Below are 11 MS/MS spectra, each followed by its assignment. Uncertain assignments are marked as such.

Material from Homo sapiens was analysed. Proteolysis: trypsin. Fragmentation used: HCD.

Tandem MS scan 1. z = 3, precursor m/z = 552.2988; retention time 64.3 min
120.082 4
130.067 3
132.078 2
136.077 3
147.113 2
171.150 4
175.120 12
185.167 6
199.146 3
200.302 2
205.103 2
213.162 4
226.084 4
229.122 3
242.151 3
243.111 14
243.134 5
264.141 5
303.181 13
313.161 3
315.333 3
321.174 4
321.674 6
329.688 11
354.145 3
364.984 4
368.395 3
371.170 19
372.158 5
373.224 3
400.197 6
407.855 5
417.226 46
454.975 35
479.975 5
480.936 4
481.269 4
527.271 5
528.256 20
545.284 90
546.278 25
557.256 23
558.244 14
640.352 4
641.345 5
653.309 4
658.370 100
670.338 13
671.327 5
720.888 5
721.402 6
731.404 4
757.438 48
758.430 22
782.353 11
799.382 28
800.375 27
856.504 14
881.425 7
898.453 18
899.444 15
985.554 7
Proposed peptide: NQQWIEVVLQNGAR
Probability correct: 99%
PTMs: none; Bond coverage: 11 of 13; Protein's organism: Homo sapiens; Precursor neutral mass: 1653.875 Da; Stretches of unproven order: N1-Q2, G12-A13
What each peak is: 658.370 -> y(6) | 545.284 -> y(5) | 757.438 -> y(7) | 417.226 -> y(4) | 799.382 -> b(6) | 557.256 -> b(4) | 528.256 -> y(5)-NH3 | 371.170 -> b(3) | 898.453 -> b(7) | 856.504 -> y(8) | 243.111 -> b(2) | 303.181 -> y(3) | 670.338 -> b(5) | 175.120 -> y(1) | 782.353 -> b(6)-NH3 | 329.688 -> y(6)++ | 985.554 -> y(9) | 881.425 -> b(7)-NH3 | 185.167 -> int VL-CO | 400.197 -> y(4)-NH3 | 641.345 -> y(6)-NH3 | 243.134 -> int IE | 226.084 -> b(2)-NH3 | 653.309 -> b(5)-NH3 | 321.174 -> y(6)-NH3++ | 171.150 -> int VV-CO | 213.162 -> int VL | 242.151 -> int LQ | 354.145 -> b(3)-NH3 | 199.146 -> int VV | 229.122 -> int EV

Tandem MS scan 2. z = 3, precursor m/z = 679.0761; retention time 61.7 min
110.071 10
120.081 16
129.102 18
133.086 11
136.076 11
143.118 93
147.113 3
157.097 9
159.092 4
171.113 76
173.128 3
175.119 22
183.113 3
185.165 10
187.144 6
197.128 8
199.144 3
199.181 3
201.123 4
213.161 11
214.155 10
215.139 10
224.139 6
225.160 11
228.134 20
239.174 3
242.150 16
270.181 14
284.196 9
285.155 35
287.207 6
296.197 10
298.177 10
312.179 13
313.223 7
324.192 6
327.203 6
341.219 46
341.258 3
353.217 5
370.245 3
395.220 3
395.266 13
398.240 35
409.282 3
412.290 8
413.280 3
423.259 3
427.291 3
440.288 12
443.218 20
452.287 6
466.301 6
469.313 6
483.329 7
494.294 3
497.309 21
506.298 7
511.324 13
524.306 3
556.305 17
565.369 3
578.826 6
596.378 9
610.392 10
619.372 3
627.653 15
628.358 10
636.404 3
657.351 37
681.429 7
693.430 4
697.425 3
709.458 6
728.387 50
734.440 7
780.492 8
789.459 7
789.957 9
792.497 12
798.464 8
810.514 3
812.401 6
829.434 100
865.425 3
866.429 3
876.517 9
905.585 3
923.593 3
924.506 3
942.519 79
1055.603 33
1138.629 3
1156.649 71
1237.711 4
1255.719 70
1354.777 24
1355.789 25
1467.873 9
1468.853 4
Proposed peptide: AVLGVQLVVTLLTATLMHR
Probability correct: 99%
PTMs: none; Bond coverage: 17 of 18; Protein's organism: Homo sapiens; Precursor neutral mass: 2034.206 Da; Stretches of unproven order: A1-V2
What each peak is: 829.434 -> y(7) | 143.118 -> a(2) | 942.519 -> y(8) | 171.113 -> b(2) | 1156.649 -> y(10) | 1255.719 -> y(11) | 728.387 -> y(6) | 341.219 -> b(4) | 657.351 -> y(5) | 398.240 -> int LGVQ | 285.155 -> int GVQ | 1055.603 -> y(9) | 1355.789 -> y(12) isotope | 1354.777 -> y(12) | 175.119 -> y(1) | 443.218 -> y(3) | 228.134 -> int VQ | 129.102 -> int GV-CO | 556.305 -> y(4) | 242.150 -> int QL | 270.181 -> int VLG | 312.179 -> y(2) | 440.288 -> b(5) | 213.161 -> int VL | 185.165 -> int VL-CO | 628.358 -> y(11)++ | 110.071 -> H immonium | 214.155 -> int QL-CO | 215.139 -> int TL | 789.957 -> y(14)-NH3++ | 157.097 -> int GV | 876.517 -> y(16)++ | 1467.873 -> y(13) | 284.196 -> b(3) | 197.128 -> int TL-H2O | 798.464 -> y(14)++ | 412.290 -> a(5) | 780.492 -> b(8) | 734.440 -> y(13)++ | 313.223 -> a(4) | 789.459 -> y(14)-H2O++ | 681.429 -> b(7) | 578.826 -> y(10)++ | 187.144 -> int TL-CO | 812.401 -> y(7)-NH3 | 201.123 -> int VT | 1237.711 -> y(11)-H2O | 183.113 -> int VT-H2O | 924.506 -> y(8)-H2O | 1138.629 -> y(10)-H2O | 427.291 -> int VTLL | 173.128 -> int VT-CO | 199.144 -> int VV

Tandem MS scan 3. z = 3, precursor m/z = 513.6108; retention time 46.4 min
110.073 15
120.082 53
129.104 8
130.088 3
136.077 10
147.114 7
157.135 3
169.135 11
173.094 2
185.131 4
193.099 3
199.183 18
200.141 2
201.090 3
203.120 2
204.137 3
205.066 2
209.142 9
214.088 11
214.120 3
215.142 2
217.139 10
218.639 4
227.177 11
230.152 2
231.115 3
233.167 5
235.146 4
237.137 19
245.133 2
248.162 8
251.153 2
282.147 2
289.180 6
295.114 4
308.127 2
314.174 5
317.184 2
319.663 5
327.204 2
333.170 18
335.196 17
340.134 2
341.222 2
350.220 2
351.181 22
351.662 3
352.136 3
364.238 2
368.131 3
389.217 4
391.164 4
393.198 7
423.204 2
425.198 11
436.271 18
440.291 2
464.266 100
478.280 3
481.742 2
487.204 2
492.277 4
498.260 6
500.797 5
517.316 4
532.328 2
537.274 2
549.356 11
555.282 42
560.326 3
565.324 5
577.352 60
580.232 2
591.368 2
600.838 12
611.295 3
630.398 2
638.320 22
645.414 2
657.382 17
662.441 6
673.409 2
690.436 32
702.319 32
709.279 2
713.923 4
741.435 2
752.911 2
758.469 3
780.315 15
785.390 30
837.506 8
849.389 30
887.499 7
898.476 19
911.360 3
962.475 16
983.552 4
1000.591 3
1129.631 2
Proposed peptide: HVNILLFM[+15.9949]GYSTK
Probability correct: 99%
PTMs: oxidation on M8; Bond coverage: 11 of 12; Protein's organism: Homo sapiens; Precursor neutral mass: 1537.811 Da; Stretches of unproven order: H1-V2
What each peak is: 464.266 -> b(4) | 577.352 -> b(5) | 120.082 -> F immonium | 555.282 -> y(5) | 702.319 -> y(6) | 690.436 -> b(6) | 785.390 -> y(7)-CH4SO | 849.389 -> y(7) | 638.320 -> y(6)-CH4SO | 351.181 -> b(3) | 237.137 -> b(2) | 898.476 -> y(8)-CH4SO | 436.271 -> a(4) | 333.170 -> b(3)-H2O | 199.183 -> int IL-CO | 335.196 -> y(3) | 962.475 -> y(8) | 110.073 -> H immonium | 425.198 -> y(7)++ | 549.356 -> a(5) | 227.177 -> int IL | 136.077 -> Y immonium | 209.142 -> a(2) | 129.104 -> y(1)-H2O | 837.506 -> b(7) | 248.162 -> y(2) | 147.114 -> y(1) | 393.198 -> y(7)-CH4SO++ | 662.441 -> a(6) | 498.260 -> y(4) | 289.180 -> b(5)++ | 319.663 -> y(6)-CH4SO++ | 295.114 -> int FM[+15.9949] | 492.277 -> p-CH4SO+++ | 368.131 -> int M[+15.9949]GY | 130.088 -> y(1)-NH3 | 214.120 -> int VN | 351.662 -> y(6)++ | 352.136 -> int FM[+15.9949]G | 560.326 -> b(5)-NH3 | 205.066 -> int M[+15.9949]G | 440.291 -> int VNIL | 537.274 -> y(5)-H2O | 327.204 -> int VNI | 673.409 -> b(6)-NH3 | 341.222 -> int NIL | 230.152 -> y(2)-H2O | 481.742 -> y(8)++ | 317.184 -> y(3)-H2O | 308.127 -> int GYS

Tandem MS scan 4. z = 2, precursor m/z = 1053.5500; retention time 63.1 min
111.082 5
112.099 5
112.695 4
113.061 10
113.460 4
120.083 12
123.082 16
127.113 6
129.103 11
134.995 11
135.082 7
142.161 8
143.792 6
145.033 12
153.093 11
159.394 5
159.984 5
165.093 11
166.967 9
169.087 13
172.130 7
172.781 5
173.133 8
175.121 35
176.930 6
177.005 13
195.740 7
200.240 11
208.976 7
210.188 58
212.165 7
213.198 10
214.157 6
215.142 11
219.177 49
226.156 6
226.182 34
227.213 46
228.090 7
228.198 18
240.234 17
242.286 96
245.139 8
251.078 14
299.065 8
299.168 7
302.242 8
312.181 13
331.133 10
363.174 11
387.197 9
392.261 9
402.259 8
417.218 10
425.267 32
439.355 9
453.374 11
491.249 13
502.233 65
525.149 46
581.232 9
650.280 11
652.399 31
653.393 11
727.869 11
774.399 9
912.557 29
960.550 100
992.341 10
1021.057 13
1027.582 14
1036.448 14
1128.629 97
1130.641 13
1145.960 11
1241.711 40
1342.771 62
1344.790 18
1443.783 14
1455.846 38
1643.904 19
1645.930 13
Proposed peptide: Q[+0.9840]SFVGMLTITDFINILHR
Probability correct: 50%
Other candidates: QSFVGMLTITDFINILHR isolated at M+1 40%
Either deamidation, or the instrument picked a heavier isotope.
Precursor neutral mass: 2105.085 Da
What each peak is for the leading candidate: 1128.629 -> y(9) | 502.233 -> b(5)-H2O | 1342.771 -> y(11) | 1241.711 -> y(10) | 1455.846 -> y(12) | 175.121 -> y(1) | 425.267 -> y(3) | 652.399 -> y(5) | 912.557 -> y(7) | 1643.904 -> y(14) | 1027.582 -> y(8) | 312.181 -> y(2) | 120.083 -> F immonium

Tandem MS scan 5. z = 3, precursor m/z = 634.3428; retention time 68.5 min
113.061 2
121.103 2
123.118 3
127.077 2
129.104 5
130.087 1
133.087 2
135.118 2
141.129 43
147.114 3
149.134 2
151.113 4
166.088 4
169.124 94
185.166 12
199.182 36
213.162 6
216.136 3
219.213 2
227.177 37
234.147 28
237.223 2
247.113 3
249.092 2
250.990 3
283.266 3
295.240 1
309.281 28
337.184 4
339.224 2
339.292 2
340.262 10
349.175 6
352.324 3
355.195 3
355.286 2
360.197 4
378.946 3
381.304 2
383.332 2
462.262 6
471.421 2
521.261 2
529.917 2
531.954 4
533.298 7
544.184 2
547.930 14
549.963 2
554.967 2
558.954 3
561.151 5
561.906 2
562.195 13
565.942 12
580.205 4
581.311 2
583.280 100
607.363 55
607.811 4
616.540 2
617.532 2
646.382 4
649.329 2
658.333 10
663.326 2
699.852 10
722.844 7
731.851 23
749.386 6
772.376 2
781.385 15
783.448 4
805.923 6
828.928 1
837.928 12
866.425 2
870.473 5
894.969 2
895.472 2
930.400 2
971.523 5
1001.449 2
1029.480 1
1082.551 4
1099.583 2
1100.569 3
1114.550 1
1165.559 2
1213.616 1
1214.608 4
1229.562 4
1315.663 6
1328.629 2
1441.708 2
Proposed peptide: LLLVM[+15.9949]TDQTSHLALDSK
Probability correct: 99%
PTMs: oxidation on M5; Bond coverage: 15 of 16; Protein's organism: Homo sapiens; Precursor neutral mass: 1900.007 Da; Stretches of unproven order: none
What each peak is: 227.177 -> b(2) | 199.182 -> a(2) | 234.147 -> y(2) | 731.851 -> y(13)++ | 781.385 -> y(14)++ | 837.928 -> y(15)++ | 340.262 -> b(3) | 699.852 -> y(13)-CH4SO++ | 658.333 -> y(12)++ | 533.298 -> y(5) | 722.844 -> y(13)-H2O++ | 1315.663 -> y(12) | 349.175 -> y(3) | 749.386 -> y(14)-CH4SO++ | 805.923 -> y(15)-CH4SO++ | 462.262 -> y(4) | 870.473 -> y(8) | 129.104 -> y(1)-H2O | 971.523 -> y(9) | 646.382 -> y(6) | 166.088 -> y(3)-H2O++ | 1082.551 -> y(10)-NH3 | 783.448 -> y(7) | 1214.608 -> y(11) | 360.197 -> int LVM[+15.9949] | 607.811 -> y(11)++ | 558.954 -> y(15)+++ | 216.136 -> y(2)-H2O | 147.114 -> y(1) | 1100.569 -> b(10)-H2O | 1099.583 -> y(10) | 649.329 -> y(12)-H2O++ | 772.376 -> y(14)-H2O++ | 521.261 -> y(14)+++ | 130.087 -> y(1)-NH3 | 828.928 -> y(15)-H2O++

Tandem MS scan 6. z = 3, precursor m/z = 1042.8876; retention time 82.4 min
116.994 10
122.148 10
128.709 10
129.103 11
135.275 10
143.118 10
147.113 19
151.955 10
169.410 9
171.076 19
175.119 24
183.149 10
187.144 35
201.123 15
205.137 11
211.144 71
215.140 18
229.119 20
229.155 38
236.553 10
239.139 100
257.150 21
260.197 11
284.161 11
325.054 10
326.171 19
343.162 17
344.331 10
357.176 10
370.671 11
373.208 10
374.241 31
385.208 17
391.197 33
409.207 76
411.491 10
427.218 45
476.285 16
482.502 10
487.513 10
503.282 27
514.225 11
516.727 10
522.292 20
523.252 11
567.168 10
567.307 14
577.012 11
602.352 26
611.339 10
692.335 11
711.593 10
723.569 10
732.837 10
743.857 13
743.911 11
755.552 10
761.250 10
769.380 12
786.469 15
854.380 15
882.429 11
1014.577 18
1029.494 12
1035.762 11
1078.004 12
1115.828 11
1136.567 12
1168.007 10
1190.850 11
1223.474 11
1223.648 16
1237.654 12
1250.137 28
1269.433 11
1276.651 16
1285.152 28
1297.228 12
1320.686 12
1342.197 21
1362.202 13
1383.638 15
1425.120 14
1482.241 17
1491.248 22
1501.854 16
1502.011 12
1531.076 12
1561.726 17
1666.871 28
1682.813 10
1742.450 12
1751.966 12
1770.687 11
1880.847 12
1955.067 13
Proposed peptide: [+42.0106]-TLSTIATSTDAASVVHSTDLVVEAIVENLK
Probability correct: 90%
PTMs: acetylation on the N-terminus; Bond coverage: 10 of 29; Protein's organism: Homo sapiens; Precursor neutral mass: 3125.641 Da; Stretches of unproven order: T1-L2, S3-I5, A6-V15, H16-V21, V22-E23, A24-I25
What each peak is: 239.139 -> b(2)-H2O | 427.218 -> b(4)-H2O | 229.155 -> a(2) | 374.241 -> y(3) | 1285.152 -> y(25)++ | 1666.871 -> y(15) | 503.282 -> y(4) | 602.352 -> y(5) | 257.150 -> b(2) | 147.113 -> y(1) | 326.171 -> b(3)-H2O | 1014.577 -> y(9) | 1482.241 -> b(29)-NH3++ | 343.162 -> int VEN | 1276.651 -> y(25)-NH3++ | 786.469 -> y(7) | 260.197 -> y(2) | 129.103 -> y(1)-H2O | 611.339 -> b(6)-H2O | 373.208 -> int STIA | 357.176 -> int ENL

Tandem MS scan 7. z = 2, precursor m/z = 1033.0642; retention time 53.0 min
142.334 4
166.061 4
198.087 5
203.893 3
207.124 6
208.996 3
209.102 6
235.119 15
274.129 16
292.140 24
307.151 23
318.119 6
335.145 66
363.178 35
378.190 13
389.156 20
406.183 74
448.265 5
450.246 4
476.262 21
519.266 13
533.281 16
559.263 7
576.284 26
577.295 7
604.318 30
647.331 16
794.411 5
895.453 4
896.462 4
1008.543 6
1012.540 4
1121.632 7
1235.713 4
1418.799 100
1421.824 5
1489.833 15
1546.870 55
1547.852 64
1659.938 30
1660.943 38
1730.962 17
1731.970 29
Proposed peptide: [+43.0058]-GPHALGAPSLLLTGTQLYGR
Probability correct: 99%
PTMs: carbamylation on the N-terminus; Bond coverage: 10 of 19; Protein's organism: Homo sapiens; Precursor neutral mass: 2064.114 Da; Stretches of unproven order: G1-P2, P8-L10, G14-R20
What each peak is: 1418.799 -> y(13) | 406.183 -> b(4) | 335.145 -> b(3) | 1546.870 -> y(15) | 1660.943 -> y(16) isotope | 1659.938 -> y(16) | 1731.970 -> y(17) isotope | 576.284 -> b(6) | 307.151 -> a(3) | 476.262 -> int PHALG | 1730.962 -> y(17) | 647.331 -> b(7) | 1489.833 -> y(14) | 235.119 -> int PH | 378.190 -> a(4) | 519.266 -> b(5) | 1121.632 -> y(10) | 1008.543 -> y(9) | 209.102 -> int HA | 207.124 -> int PH-CO | 198.087 -> b(2) | 794.411 -> y(7) | 896.462 -> y(8) isotope | 895.453 -> y(8)

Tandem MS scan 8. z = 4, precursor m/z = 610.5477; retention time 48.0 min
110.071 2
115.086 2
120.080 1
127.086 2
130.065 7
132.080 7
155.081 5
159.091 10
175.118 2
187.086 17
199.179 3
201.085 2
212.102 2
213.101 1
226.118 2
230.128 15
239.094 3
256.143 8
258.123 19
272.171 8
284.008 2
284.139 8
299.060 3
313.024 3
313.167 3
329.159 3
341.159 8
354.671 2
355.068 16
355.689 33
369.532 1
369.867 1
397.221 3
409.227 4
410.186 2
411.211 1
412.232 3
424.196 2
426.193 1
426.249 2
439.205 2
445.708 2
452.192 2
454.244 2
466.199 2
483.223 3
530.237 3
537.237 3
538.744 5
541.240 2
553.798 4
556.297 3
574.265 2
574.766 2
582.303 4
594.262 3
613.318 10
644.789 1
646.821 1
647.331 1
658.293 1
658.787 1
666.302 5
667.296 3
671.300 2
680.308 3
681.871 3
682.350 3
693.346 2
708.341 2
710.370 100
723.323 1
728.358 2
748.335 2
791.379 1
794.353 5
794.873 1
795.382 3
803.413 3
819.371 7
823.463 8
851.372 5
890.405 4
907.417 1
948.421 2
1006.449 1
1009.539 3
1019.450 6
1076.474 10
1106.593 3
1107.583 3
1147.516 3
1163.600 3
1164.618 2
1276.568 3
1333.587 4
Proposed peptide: AWAAEHGAGPQAEGPWLPGFHPR
Probability correct: 99%
PTMs: none; Bond coverage: 19 of 22; Protein's organism: Homo sapiens; Precursor neutral mass: 2438.162 Da; Stretches of unproven order: A1-W2, A4-H6
What each peak is: 710.370 -> y(6) | 355.689 -> y(6)++ | 258.123 -> b(2) | 230.128 -> a(2) | 1076.474 -> b(11) | 159.091 -> W immonium | 613.318 -> y(5) | 341.159 -> int GPW | 823.463 -> y(7) | 284.139 -> int PW | 256.143 -> int PW-CO | 272.171 -> y(2) | 851.372 -> b(9) | 155.081 -> int GP | 666.302 -> b(6) | 794.353 -> b(8) | 538.744 -> b(11)++ | 1333.587 -> b(14) | 553.798 -> y(9)++ | 409.227 -> y(3) | 582.303 -> y(10)++ | 1276.568 -> b(13) | 1106.593 -> y(9) | 329.159 -> b(3) | 412.232 -> y(7)++ | 556.297 -> y(4) | 397.221 -> int PWL | 1147.516 -> b(12) | 667.296 -> b(14)++ | 1163.600 -> y(10) | 1009.539 -> y(8) | 682.350 -> y(12)++ | 530.237 -> b(11)-NH3++ | 693.346 -> y(6)-NH3 | 454.244 -> int GPWL | 439.205 -> int PGFH | 127.086 -> int GP-CO | 574.766 -> b(12)++ isotope | 110.071 -> H immonium | 201.085 -> int AE | 948.421 -> b(10) | 175.118 -> y(1) | 574.265 -> b(12)++ | 226.118 -> int PQ | 369.867 -> y(9)+++ isotope | 658.293 -> b(14)-H2O++ | 723.323 -> b(7) | 369.532 -> y(9)+++ | 658.787 -> b(14)-NH3++ | 646.821 -> y(11)++ | 426.193 -> b(9)++ | 120.080 -> F immonium

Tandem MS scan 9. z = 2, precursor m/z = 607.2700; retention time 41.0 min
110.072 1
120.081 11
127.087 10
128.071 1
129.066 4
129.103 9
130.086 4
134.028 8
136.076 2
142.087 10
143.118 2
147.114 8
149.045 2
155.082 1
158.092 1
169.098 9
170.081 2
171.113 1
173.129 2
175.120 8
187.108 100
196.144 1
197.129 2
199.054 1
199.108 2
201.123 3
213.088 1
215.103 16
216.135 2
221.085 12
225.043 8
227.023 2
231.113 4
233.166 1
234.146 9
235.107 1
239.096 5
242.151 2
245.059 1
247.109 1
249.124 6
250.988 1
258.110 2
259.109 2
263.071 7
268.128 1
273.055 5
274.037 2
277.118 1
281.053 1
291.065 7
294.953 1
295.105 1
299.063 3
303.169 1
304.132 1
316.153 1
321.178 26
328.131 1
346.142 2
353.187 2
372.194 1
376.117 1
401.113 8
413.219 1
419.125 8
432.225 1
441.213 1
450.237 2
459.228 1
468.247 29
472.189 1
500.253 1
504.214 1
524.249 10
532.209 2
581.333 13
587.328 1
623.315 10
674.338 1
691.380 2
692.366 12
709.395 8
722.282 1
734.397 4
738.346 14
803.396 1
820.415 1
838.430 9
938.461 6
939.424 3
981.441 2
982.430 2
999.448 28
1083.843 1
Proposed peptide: DVC[+57.0215]EQIFSSK isolated at M+1
Probability correct: 85%
PTMs: carbamidomethylation on C3; Bond coverage: 8 of 9; Protein's organism: Homo sapiens; Precursor neutral mass: 1212.525 Da (M+1 peak); Stretches of unproven order: D1-V2
What each peak is: 187.108 -> a(2) | 468.247 -> y(4) | 321.178 -> y(3) | 215.103 -> b(2) | 581.333 -> y(5) | 692.366 -> y(6)-NH3 | 120.081 -> F immonium | 129.103 -> y(1)-H2O | 234.146 -> y(2) | 838.430 -> y(7) | 709.395 -> y(6) | 147.114 -> y(1) | 130.086 -> y(1)-NH3 | 981.441 -> y(8)-NH3 | 258.110 -> int EQ | 450.237 -> y(4)-H2O | 216.135 -> y(2)-H2O | 691.380 -> y(6)-H2O | 242.151 -> int QI | 235.107 -> int FS | 303.169 -> y(3)-H2O

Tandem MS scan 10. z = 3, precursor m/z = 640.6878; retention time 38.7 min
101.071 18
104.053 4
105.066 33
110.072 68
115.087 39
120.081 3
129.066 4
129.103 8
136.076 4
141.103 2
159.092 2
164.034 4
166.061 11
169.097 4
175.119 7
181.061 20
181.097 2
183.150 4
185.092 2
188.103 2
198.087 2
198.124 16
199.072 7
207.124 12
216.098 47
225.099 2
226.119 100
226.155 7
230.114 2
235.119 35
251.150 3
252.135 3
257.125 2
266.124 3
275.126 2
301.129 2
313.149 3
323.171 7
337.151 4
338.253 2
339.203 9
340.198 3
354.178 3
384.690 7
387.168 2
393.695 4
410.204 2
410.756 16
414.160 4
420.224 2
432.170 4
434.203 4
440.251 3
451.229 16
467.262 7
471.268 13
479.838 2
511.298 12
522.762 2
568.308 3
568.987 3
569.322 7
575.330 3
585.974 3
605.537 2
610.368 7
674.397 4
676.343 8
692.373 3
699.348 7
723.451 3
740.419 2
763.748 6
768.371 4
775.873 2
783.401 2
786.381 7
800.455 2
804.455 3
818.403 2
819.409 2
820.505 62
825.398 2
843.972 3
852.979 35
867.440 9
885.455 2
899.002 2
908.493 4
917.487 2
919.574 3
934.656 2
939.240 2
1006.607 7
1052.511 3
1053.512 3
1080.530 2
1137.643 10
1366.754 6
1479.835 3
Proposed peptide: SQPQLTQMSVPLVHQVK
Probability correct: 99%
PTMs: none; Bond coverage: 11 of 16; Protein's organism: Homo sapiens; Precursor neutral mass: 1919.042 Da; Stretches of unproven order: S1-Q2, T6-Q7, H14-K17
What each peak is: 110.072 -> H immonium | 820.505 -> y(7) | 216.098 -> b(2) | 852.979 -> y(15)++ | 101.071 -> Q immonium | 410.756 -> y(7)++ | 511.298 -> y(4) | 1137.643 -> y(10) | 339.203 -> int PQL | 129.103 -> y(1)-H2O | 1006.607 -> y(9) | 610.368 -> y(5) | 199.072 -> b(2)-NH3 | 569.322 -> y(10)++ | 467.262 -> int QPQL | 699.348 -> int PQLTQM | 1366.754 -> y(12) | 674.397 -> int PLVHQV | 908.493 -> y(16)-NH3++ | 104.053 -> M immonium | 568.987 -> y(15)+++ | 440.251 -> int PQLT | 1479.835 -> y(13) | 575.330 -> int PLVHQ | 843.972 -> y(15)-H2O++ | 723.451 -> y(6) | 568.308 -> int PQLTQ | 919.574 -> y(8) | 354.178 -> int QPQ | 804.455 -> y(14)++ | 313.149 -> b(3) | 188.103 -> a(2) | 198.087 -> b(2)-H2O | 740.419 -> y(13)++ | 783.401 -> b(7)

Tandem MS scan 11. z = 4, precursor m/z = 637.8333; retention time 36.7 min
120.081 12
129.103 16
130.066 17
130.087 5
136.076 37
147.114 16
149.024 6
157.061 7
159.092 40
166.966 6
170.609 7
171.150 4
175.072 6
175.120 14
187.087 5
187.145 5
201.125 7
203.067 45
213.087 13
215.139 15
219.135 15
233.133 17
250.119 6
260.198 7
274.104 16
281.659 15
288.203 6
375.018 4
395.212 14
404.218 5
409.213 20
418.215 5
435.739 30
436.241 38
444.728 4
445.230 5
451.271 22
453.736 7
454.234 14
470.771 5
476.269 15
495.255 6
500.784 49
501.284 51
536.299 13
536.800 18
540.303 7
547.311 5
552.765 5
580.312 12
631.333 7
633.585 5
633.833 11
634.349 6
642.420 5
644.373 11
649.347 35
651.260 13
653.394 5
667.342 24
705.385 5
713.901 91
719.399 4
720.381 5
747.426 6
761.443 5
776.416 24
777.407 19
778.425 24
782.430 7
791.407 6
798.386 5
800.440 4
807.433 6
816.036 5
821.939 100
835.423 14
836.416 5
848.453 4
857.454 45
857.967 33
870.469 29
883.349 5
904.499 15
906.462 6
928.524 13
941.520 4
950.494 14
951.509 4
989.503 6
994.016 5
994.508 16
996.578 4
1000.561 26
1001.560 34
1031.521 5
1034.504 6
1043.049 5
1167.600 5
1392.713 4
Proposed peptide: GRGPPPSWASEPERPSILSASELK
Probability correct: 99%
PTMs: none; Bond coverage: 13 of 23; Protein's organism: Homo sapiens; Precursor neutral mass: 2547.304 Da; Stretches of unproven order: G1-P5, P12-I17, S21-E22
What each peak is: 821.939 -> y(15)++ | 713.901 -> y(13)++ | 857.454 -> y(16)++ | 159.092 -> W immonium | 649.347 -> b(7) | 778.425 -> y(14)++ | 409.213 -> b(8)-H2O++ | 233.133 -> b(5)++ | 129.103 -> y(1)-H2O | 147.114 -> y(1) | 281.659 -> b(6)++ | 476.269 -> y(4) | 835.423 -> b(8) | 950.494 -> y(17)++ | 633.833 -> p-NH3++++ isotope | 631.333 -> b(7)-H2O | 453.736 -> b(9)++ | 260.198 -> y(2) | 747.426 -> y(7) | 634.349 -> y(6) | 906.462 -> b(9) | 807.433 -> a(8) | 633.585 -> p-NH3++++ | 705.385 -> y(13)-NH3++ | 552.765 -> b(11)-H2O++ | 994.016 -> y(18)++ | 130.087 -> y(1)-NH3 | 547.311 -> y(5) | 418.215 -> b(8)++ | 444.728 -> b(9)-H2O++ | 848.453 -> y(16)-H2O++